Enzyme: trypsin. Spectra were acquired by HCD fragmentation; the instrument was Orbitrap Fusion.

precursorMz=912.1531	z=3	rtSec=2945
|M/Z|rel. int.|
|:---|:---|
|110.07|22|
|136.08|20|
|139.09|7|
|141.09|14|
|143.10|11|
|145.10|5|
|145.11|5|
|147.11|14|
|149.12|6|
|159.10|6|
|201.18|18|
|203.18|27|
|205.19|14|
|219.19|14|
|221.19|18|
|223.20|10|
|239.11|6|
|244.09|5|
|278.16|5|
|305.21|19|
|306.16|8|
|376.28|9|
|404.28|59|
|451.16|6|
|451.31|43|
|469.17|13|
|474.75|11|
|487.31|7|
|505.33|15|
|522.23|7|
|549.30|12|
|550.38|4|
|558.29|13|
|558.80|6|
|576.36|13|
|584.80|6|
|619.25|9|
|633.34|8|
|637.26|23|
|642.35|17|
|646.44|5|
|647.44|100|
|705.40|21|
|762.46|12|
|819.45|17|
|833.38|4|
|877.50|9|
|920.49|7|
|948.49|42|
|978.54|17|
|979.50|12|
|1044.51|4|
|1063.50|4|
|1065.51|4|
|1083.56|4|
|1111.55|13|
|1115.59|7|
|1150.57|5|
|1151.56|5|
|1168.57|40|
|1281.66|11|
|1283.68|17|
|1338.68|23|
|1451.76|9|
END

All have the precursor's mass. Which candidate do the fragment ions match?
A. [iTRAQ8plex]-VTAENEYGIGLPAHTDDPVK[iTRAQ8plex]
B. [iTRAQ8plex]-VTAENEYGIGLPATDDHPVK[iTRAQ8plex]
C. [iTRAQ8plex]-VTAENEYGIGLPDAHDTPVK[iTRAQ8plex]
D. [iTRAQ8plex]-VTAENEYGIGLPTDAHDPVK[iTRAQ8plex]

Which one? A, [iTRAQ8plex]-VTAENEYGIGLPAHTDDPVK[iTRAQ8plex].

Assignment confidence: 99%
Ions assigned:
  451.31 y1
  550.38 y2
  647.44 y3
  762.46 y4
  877.50 y5
  978.54 y6
  1115.59 y7
  1283.68 y9
  642.35 y9^2
  404.28 b1
  505.33 b2
  576.36 b3
  705.40 b4
  819.45 b5
  948.49 b6
  1111.55 b7
  1168.57 b8
  1281.66 b9
  1338.68 b10
  1451.76 b11
  1044.51 b17^2
  549.30 y7-H2O^2
  633.34 y9-H2O^2
  487.31 b2-H2O
  1150.57 b8-H2O
  376.28 a1
  920.49 a6
  1083.56 a7
  239.11 internal HT
  244.09 internal EN
  306.16 internal PAH
  469.17 internal HTDD
  637.26 internal PAHTDD
  110.07 H immonium
  136.08 Y immonium